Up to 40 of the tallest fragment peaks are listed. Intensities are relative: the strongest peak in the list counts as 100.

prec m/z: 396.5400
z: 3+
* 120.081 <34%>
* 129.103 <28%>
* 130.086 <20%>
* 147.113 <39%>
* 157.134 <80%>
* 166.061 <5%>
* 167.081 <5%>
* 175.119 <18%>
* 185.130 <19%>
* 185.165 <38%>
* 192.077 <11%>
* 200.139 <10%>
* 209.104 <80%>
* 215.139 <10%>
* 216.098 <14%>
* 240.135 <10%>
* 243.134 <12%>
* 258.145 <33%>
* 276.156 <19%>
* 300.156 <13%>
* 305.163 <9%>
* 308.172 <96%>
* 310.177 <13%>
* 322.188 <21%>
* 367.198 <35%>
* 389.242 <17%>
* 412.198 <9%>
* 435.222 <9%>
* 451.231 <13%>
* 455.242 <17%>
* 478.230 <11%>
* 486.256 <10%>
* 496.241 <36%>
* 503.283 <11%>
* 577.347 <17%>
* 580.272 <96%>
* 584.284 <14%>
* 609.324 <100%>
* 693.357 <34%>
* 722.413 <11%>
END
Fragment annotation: y1 +K = 147.113, y2 +E = 276.156, y3 +I = 389.242, y4 +N = 503.283, b2 +AH = 209.104, b3 +V = 308.172, b4 +F = 455.242, b5 +E = 584.284, y1-18 = 129.103, y1-17 = 130.086, y2-18 = 258.145, y4-17 = 486.256, F immonium = 120.081
Interpretation: AHVFETNIEK
How sure: almost certain
PTMs: none
Elemental formula: C53H82N14O17
Error: -0.1 ppm
Share of listed intensity explained: 39%
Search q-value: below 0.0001
Neutral mass: 1186.598 Da
Order taken from the database: A1-H2

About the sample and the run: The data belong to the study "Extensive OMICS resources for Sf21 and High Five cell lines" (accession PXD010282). Species listed for the study: Spodoptera frugiperda and Trichoplusia ni. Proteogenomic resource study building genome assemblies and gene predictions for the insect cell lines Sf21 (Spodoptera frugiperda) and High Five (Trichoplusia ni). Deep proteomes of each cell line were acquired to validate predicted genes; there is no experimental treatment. Experimental condition: strain: High Five; material: cells; extract: tryptic peptides, high pH reversed-phase prefractionated; method: MaxQuant Andromeda peak list, HCD FTMS. Peptides were generated by digestion with trypsin. These are deconvoluted peaks, so an ion of higher charge, the precursor included, can appear at its 1+ m/z.